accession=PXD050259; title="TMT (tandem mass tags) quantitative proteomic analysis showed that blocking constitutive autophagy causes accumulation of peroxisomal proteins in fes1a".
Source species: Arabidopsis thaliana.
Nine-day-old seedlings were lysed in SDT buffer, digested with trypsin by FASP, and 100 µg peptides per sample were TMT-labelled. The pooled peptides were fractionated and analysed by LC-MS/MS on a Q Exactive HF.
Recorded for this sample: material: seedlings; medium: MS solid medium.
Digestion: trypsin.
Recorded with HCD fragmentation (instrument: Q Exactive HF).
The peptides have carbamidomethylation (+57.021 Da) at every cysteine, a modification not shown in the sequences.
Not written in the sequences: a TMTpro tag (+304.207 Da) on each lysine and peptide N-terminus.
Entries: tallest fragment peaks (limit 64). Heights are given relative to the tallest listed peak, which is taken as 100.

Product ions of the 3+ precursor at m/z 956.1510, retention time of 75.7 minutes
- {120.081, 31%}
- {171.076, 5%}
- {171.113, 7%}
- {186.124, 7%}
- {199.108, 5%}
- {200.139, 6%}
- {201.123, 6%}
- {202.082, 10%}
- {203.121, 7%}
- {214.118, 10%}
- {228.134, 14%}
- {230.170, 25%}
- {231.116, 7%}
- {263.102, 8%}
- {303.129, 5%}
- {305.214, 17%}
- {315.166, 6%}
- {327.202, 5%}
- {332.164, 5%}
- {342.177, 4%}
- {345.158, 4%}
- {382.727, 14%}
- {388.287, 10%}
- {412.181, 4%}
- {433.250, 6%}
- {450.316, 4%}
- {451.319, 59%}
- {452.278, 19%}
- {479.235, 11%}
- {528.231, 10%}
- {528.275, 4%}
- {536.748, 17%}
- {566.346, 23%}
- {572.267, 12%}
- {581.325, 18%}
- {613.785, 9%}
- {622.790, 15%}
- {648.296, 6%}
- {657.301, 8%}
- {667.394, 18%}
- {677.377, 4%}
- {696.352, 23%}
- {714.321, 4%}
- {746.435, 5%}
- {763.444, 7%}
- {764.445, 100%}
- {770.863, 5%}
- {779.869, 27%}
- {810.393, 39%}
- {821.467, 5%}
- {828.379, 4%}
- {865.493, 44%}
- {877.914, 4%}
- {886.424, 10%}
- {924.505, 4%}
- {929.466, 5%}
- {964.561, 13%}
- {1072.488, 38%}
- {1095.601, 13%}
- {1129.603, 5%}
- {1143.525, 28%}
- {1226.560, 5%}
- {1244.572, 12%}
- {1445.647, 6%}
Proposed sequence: FEDNFDATSNLNVMVTPTDK (99%)
Modifications: only the fixed ones | Elemental formula: C113[13C]14H198N26[15N]4O42S | Mass error: -1.4 ppm | Share of listed intensity explained: 74% | Bonds covered: 15 of 19 | Species: Arabidopsis thaliana | Residues whose order the peaks leave open: F5-D6, S9-N10, L11-V13
Fragment assignments:
120.08: imm. F
171.11: int. TP-CO
186.12: int. NV-CO
199.11: int. TP
200.14: int. NL-CO
201.12: int. VT
202.08: int. SN
203.12: int. VM-CO
214.12: int. NV
228.13: int. NL
231.12: int. VM
263.10: int. FD
303.13: int. TSN
305.21: whole tag
315.17: int. SNL
327.20: int. LNV
332.16: int. MVT
342.18: int. NLN
345.16: int. NVM
382.73: y4++
433.25: y5++
451.32: y1+
452.28: b1+
566.35: y2+
581.33: b2+
667.39: y3+
696.35: b3+
746.44: y4-H2O+
764.45: y4+
810.39: b4+
865.49: y5+
964.56: y6+
1072.49: b6+
1095.60: y7+
1143.53: b7+
1226.56: b8-H2O+
1244.57: b8+
1445.65: b10+